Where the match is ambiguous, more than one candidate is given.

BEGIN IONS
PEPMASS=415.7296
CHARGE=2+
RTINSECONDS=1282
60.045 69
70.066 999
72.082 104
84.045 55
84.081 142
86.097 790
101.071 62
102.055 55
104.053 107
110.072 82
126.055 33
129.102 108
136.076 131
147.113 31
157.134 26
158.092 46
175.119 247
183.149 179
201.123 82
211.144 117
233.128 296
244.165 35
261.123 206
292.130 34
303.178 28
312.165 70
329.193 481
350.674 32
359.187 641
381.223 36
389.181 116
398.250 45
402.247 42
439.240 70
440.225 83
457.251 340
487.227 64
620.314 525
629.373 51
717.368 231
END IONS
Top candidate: LPYQPGR - 99%
PTMs: none
Calculated monoisotopic mass: 829.4446 Da
Bond coverage: 5 of 6
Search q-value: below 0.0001
Protein: Beta-ketoacyl-acyl carrier protein synthase (MXAN_7353, Q1CVW2)
Location: 242-248
Precursor neutral mass: 829.445 Da
Marked peaks:
175.119,y1
329.193,y3
457.251,y4
620.314,y5
717.368,y6
359.187,y6++
211.144,b2
158.092,y1-NH3
312.165,y3-NH3
439.240,y4-H2O
440.225,y4-NH3
350.674,y6-NH3++
183.149,a2
233.128,PY-CO internal
261.123,PY internal
292.130,YQ internal
389.181,PYQ internal
70.066,immonium P
84.045,immonium Q-NH3
86.097,immonium L/I
101.071,immonium Q
136.076,immonium Y

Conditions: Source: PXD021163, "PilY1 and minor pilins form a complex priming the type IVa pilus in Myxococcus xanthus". The sample originates from Myxococcus xanthus DK 1622. Sample details: strain: DK1622 derivative. Digestion of the proteins employed trypsin. MS/MS acquired on Q Exactive.